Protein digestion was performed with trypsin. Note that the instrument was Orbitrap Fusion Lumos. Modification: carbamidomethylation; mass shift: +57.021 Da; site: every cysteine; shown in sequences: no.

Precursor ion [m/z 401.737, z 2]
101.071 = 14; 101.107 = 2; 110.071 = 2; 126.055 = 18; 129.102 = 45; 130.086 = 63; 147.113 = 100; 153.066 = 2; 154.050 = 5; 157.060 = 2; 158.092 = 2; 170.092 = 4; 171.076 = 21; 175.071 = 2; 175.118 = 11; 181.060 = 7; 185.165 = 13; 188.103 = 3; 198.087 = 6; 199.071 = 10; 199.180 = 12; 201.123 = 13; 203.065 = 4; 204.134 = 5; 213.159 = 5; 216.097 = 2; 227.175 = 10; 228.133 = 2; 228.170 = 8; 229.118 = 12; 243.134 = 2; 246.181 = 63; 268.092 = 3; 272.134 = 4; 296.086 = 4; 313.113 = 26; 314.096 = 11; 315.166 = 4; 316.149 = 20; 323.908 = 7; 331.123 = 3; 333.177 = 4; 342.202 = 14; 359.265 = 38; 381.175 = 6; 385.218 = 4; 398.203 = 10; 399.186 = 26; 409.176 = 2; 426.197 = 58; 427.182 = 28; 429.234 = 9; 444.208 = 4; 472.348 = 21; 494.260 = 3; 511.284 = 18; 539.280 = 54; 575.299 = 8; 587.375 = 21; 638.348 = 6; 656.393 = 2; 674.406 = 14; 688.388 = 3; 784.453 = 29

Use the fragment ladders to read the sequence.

Precursor m/z 401.737, charge 2+, neutral mass 801.459 Da.

The y-ion series, read from the C-terminus, with a start of 19.018 (water plus a proton):
y1 147.113: +128.095 = K
y2 246.181: +99.068 = V
y3 359.265: +113.084 = L/I
y4 472.348: +113.083 = L/I
y5 587.375: +115.027 = D
y6 674.406: +87.031 = S
Subtracting the last y ion from MH+: 128.06 = Q

b series, reading in from the N-terminus, initial value a proton (1.007):
b2 216.097: +215.090 = maybe N + T, or Q + S; order not shown
b3 331.123: +115.026 = D
b4 444.208: +113.085 = L/I
From the last b ion to the whole peptide (MH+, less water): 340.25 = residues left unassigned

Match = QSDLLVK, mass (calc.) = 801.460 Da. The steps do not tell L from I, so the letters chosen there are not shown by the ladders.

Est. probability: 99%
Fragment assignments:
ion	m/z
y1	147.113
y1-NH3	130.086
y2	246.181
b4-H2O	426.197
b5-H2O	539.280
y1-H2O	129.102
y3	359.265
b4-NH3	427.182
b3-H2O	313.113
y4	472.348
y5	587.375
SDL internal	316.149
DLL internal	342.202
y6	674.406
a1	101.071
DL-CO internal	201.123
LV-CO internal	185.165
DL internal	229.118
LL-CO internal	199.180
b3-NH3	314.096
LL internal	227.175
b2-NH3	199.071
SDLL internal	429.234
y2-H2O	228.170
b6-H2O	638.348
b2-H2O	198.087
LV internal	213.159
b4	444.208
SD internal	203.065
b3	331.123
a2	188.103
SD-CO internal	175.071
b2	216.097
y6-H2O	656.393
imm K	101.107